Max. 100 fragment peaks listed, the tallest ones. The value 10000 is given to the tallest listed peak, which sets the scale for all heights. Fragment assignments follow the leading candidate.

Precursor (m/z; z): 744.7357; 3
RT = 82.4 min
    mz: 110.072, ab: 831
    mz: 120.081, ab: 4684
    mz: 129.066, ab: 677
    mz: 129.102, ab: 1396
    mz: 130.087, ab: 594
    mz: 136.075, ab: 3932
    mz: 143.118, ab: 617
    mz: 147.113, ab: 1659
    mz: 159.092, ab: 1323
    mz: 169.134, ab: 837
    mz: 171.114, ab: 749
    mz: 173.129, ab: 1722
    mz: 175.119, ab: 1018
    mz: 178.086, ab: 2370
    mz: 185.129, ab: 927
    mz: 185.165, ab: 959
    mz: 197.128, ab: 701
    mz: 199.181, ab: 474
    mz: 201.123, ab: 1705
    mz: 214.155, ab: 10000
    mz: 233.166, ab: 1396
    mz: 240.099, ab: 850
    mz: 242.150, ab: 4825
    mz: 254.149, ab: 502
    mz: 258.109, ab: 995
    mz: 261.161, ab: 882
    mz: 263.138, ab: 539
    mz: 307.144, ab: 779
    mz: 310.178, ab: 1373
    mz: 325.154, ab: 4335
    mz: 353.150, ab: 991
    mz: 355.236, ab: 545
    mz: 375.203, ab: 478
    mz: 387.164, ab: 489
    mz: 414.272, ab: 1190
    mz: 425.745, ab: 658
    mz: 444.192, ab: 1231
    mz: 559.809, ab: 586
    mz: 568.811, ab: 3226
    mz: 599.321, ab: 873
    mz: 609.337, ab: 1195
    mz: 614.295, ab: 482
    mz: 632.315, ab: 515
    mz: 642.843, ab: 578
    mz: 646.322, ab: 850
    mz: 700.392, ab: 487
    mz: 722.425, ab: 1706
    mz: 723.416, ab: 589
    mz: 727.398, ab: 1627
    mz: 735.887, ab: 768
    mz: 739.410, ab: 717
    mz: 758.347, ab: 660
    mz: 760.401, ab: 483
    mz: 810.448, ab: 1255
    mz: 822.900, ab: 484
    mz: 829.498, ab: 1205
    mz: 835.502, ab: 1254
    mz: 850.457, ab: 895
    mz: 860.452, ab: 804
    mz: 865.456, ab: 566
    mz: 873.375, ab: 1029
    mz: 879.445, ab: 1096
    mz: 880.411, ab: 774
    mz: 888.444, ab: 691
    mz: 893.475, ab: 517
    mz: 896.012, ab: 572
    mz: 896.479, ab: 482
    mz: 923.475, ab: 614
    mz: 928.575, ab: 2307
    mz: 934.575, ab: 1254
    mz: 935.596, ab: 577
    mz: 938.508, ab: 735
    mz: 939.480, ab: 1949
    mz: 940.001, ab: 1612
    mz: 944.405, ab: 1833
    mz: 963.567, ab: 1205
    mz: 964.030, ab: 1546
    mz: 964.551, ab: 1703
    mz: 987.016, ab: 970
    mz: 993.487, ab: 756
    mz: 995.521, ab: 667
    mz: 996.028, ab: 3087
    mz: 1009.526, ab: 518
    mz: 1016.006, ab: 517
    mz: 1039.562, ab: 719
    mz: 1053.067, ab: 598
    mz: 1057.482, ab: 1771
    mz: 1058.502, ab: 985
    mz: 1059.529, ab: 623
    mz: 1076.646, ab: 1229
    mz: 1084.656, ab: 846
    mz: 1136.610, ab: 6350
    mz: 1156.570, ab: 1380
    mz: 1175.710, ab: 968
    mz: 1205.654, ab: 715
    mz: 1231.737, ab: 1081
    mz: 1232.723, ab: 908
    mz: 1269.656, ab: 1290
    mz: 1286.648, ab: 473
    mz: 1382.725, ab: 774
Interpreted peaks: 147.113 = y1+ +K, 310.178 = y2+ +Y, 758.347 = y6+, 873.375 = y7+ +D, 944.405 = y8+ +A, 1057.482 = y9+ +L, 1156.570 = y10+ +V, 1269.656 = y11+ +L, 1382.725 = y12+ +L, 760.401 = y13++ +H, 860.452 = y15++ +VT, 939.480 = y17++ +SA, 996.028 = y18++ +L, 129.066 = b1+ +(+57.02)-A, 242.150 = b2+ +L, 355.236 = b3+ +L, 425.745 = b8++, 963.567 = b9+ +L, 1076.646 = b10+ +L, 1175.710 = b11+ +V, 129.102 = y1-H2O+, 130.087 = y1-NH3+, 880.411 = y8-CH4SO+, 993.487 = y9-CH4SO+, 964.030 = y18-CH4SO++, 987.016 = y18-H2O++, 214.155 = a2+, 110.072 = imm H, 136.075 = imm Y
Rank 1: (+57.02)-ALLSAVTHLLVLADM(+15.99)SDVYK (fairly high, 85%)
PTMs: carbamidomethylation on the N-terminus and oxidation on M15
Molecular formula: C100H166N24O31S
Calculated monoisotopic mass: 2231.1872 Da
Explained intensity: 38%
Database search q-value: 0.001
Precursor neutral mass: 2231.185 Da
Order not shown by the fragments: S4-A5, V6-T7, M15-V18

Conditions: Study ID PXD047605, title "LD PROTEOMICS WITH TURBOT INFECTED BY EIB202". The sample was taken from Scophthalmus maximus. Recorded for this sample: material: liver lipid droplets; time: 48 hours post-injection; treatment: PBS injection (control). The digestion used trypsin. Instrument: Q Exactive HF (fragmentation by HCD).